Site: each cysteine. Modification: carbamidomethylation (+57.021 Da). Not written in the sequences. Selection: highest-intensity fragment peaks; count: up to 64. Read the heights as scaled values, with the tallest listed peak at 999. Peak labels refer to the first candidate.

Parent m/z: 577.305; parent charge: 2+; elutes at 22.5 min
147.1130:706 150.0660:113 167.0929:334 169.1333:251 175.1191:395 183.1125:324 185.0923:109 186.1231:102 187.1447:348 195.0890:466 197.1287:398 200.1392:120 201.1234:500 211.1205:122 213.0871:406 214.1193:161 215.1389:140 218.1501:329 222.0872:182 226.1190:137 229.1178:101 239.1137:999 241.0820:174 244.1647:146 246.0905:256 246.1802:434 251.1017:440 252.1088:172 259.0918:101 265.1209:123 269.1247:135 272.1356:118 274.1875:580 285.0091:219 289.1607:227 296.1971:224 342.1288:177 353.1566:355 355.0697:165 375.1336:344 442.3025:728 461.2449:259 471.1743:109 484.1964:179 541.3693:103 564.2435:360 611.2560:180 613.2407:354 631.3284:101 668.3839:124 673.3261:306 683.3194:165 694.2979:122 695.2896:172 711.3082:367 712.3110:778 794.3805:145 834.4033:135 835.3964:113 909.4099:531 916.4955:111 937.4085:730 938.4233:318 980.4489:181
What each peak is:
147.1130 y1 +K
246.1802 y2 +V
442.3025 y4 +PV
541.3693 y5 +V
239.1137 b2 +TH
353.1566 b3 +N
484.1964 b4 +M
613.2407 b5 +E
712.3110 b6 +V
694.2979 b6-H2O
695.2896 b6-NH3
211.1205 a2
296.1971 internal VPV
375.1336 internal NME
Interpretation: THNMEVPVVK
Match probability: 99%
Calculated mass: 1152.5961 Da | Explained intensity: 32% | Backbone bonds with an ion: 7 of 9 | Precursor neutral mass: 1152.595 Da | Cleavage: one end was not made by the enzyme

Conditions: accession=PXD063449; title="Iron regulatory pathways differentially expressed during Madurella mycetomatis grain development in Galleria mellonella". Sample: Madurella mycetomatis. The sample: strain: MM55; material: mycelia; treatment: iron limitation; time: 7 days; medium: iron-deplete yeast nitrogen base with glucose and glutamine, pH 6.5; extract: SDS lysate, FASP tryptic digest. The protein sample was treated with trypsin for digestion. These are HCD spectra acquired on Q Exactive.